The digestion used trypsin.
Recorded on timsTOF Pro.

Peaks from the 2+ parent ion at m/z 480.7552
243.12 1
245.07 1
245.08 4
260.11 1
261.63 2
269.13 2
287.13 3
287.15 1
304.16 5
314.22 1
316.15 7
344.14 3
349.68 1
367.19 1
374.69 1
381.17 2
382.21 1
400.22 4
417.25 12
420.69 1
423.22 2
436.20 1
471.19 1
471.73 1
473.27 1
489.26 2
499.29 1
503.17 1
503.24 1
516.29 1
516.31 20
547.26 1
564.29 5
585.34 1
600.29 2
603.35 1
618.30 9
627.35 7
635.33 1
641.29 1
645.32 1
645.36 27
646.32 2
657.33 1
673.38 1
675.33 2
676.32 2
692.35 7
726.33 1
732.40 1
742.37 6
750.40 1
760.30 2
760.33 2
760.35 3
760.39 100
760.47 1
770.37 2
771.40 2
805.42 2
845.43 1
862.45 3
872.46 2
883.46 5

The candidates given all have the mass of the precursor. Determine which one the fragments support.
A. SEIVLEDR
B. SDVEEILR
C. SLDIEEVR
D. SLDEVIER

Which one? D, SLDEVIER. How many b and y ions does each candidate match? 0 for A, 0 for B, 3 for C and 6 for D.

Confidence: 99%
Annotation:
m/z 287.13: y2-NH3
m/z 304.16: y2
m/z 316.15: b3
m/z 344.14: internal DEV
m/z 400.22: y3-NH3
m/z 417.25: y3
m/z 499.29: y4-NH3
m/z 516.31: y4
m/z 627.35: y5-H2O
m/z 645.36: y5
m/z 742.37: y6-H2O
m/z 760.39: y6